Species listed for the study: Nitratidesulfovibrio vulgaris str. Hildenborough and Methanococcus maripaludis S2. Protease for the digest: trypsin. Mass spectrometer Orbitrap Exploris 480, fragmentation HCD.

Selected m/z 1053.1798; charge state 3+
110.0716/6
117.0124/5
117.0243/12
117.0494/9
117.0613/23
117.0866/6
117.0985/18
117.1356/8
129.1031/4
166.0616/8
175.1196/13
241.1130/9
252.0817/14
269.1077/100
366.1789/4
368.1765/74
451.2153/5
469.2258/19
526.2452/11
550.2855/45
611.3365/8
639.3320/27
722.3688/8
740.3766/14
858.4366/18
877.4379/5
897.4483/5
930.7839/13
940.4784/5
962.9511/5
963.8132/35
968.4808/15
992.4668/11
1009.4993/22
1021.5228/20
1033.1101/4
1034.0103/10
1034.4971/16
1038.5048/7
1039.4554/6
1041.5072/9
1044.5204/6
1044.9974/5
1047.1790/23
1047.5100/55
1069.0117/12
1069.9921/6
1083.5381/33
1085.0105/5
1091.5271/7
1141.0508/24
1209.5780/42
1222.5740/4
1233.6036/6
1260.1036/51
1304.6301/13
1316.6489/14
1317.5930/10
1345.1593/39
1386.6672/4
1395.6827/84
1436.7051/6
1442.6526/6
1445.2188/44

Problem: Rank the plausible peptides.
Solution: MHVTGLTHDVMGYPTQRPDEVKDMMLR
Conf.: almost certain

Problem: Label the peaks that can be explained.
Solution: 110.0716 -> immonium H; 175.1196 -> y_1; 241.1130 -> a_2; 269.1077 -> b_2; 368.1765 -> b_3; 451.2153 -> b_4-H2O; 469.2258 -> b_4; 526.2452 -> b_5; 550.2855 -> y_4; 611.3365 -> a_6; 639.3320 -> b_6; 722.3688 -> b_7-H2O; 740.3766 -> b_7; 858.4366 -> y_14++; 877.4379 -> b_8; 930.7839 -> y_24+++; 963.8132 -> y_25+++; 968.4808 -> y_16++; 992.4668 -> b_9; 1009.4993 -> y_26+++; 1021.5228 -> y_8; 1034.0103 -> y_17++; 1047.1790 -> precursor-H2O+++; 1047.5100 -> precursor-NH3+++; 1069.0117 -> b_19++; 1083.5381 -> y_18++; 1091.5271 -> b_10; 1141.0508 -> y_19++; 1209.5780 -> y_20++; 1222.5740 -> b_11; 1233.6036 -> y_10; 1260.1036 -> y_21++; 1304.6301 -> b_23++; 1316.6489 -> y_22++; 1345.1593 -> y_23++; 1386.6672 -> y_24-H2O++; 1395.6827 -> y_24++; 1436.7051 -> y_25-NH3++; 1442.6526 -> b_13; 1445.2188 -> y_25++